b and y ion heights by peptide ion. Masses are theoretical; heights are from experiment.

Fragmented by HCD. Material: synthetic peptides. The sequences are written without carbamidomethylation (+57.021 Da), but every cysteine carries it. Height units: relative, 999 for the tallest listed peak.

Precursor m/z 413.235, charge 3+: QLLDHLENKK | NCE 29
147.113 = 522 = y1
242.150 = 22 = b2
275.208 = 111 = y2
316.192 = 67 = y5++
384.722 = 921 = y6++
389.251 = 189 = y3
442.235 = 888 = y7++
498.777 = 999 = y8++
518.293 = 344 = y4
546.296 = 133 = b9++
555.319 = 144 = y9++
631.377 = 522 = y5
768.436 = 111 = y6
883.463 = 100 = y7

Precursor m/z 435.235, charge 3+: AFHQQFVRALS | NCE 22
106.050 = 290 = y1
110.071 = 20 = imm H
219.113 = 20 = b2
219.134 = 20 = y2
242.619 = 20 = b4++
273.174 = 10 = y5++
306.648 = 90 = b5++
346.708 = 40 = y6++
356.172 = 60 = b3
380.182 = 70 = b6++
446.272 = 280 = y4
484.230 = 60 = b4
507.767 = 160 = b8++
543.286 = 999 = b9++
545.341 = 519 = y5
599.828 = 300 = b10++
612.289 = 160 = b5
616.830 = 250 = y10++
692.409 = 210 = y6
759.357 = 60 = b6
948.526 = 10 = y8

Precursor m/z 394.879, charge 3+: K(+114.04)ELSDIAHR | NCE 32
156.593 = 90 = y2++
175.119 = 300 = y1
192.111 = 100 = y3++
248.653 = 100 = y4++
306.167 = 40 = y5++
312.178 = 400 = y2
349.683 = 80 = y6++
372.188 = 100 = b2
383.215 = 999 = y3
406.225 = 60 = y7++
470.746 = 20 = y8++
485.272 = 80 = b3
496.299 = 260 = y4
572.304 = 10 = b4
611.326 = 160 = y5
687.331 = 60 = b5
698.358 = 230 = y6
811.442 = 80 = y7
940.485 = 50 = y8